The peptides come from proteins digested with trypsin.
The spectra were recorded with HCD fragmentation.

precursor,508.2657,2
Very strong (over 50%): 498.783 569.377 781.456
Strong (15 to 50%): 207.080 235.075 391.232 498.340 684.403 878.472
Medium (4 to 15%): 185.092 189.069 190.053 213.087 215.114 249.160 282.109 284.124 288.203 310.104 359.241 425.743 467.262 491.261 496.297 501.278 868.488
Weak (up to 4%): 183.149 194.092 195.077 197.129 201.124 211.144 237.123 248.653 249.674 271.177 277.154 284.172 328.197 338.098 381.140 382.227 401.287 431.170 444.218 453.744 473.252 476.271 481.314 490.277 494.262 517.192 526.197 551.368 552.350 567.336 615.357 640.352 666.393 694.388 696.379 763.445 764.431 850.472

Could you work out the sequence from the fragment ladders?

Taking the precursor at m/z 508.2657 with its charge of 2+, we get a neutral mass of 1014.517 Da.

Starting from water plus a proton (19.018), the y series reads from the C-terminus:
y2 288.203: +269.185 = tentatively L/I + R, order unknown
y3 401.287: +113.084 = L/I
y4 498.340: +97.053 = P
y5 569.377: +71.037 = A
y6 684.403: +115.026 = D
y7 781.456: +97.053 = P
y8 868.488: +87.032 = S
End of the y ladder to MH+: 147.04 = M(+15.99)

What the steps support is M[Oxidation]SPDAPL[269.185]; they leave the rest open. L = Leu or Ile.

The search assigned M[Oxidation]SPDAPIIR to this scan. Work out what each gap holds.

IR weighs 269.185, for the gap of 269.185.
Its calculated mass is 1014.517 Da, and the precursor gives 1014.517.

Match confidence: 99%
Marked peaks: {"288.203": "y(2)", "401.287": "y(3)", "498.340": "y(4)", "249.674": "y(4)^2", "569.377": "y(5)", "684.403": "y(6)", "781.456": "y(7)", "391.232": "y(7)^2", "868.488": "y(8)", "235.075": "b(2)", "271.177": "y(2)-NH3", "481.314": "y(4)-NH3", "552.350": "y(5)-NH3", "666.393": "y(6)-H2O", "763.445": "y(7)-H2O", "764.431": "y(7)-NH3", "382.227": "y(7)-H2O^2", "850.472": "y(8)-H2O", "425.743": "y(8)-H2O^2", "207.080": "a(2)", "183.149": "internal PI-CO", "185.092": "internal SP", "211.144": "internal PI", "213.087": "internal PD", "284.124": "internal PDA", "494.262": "internal PDAPI"}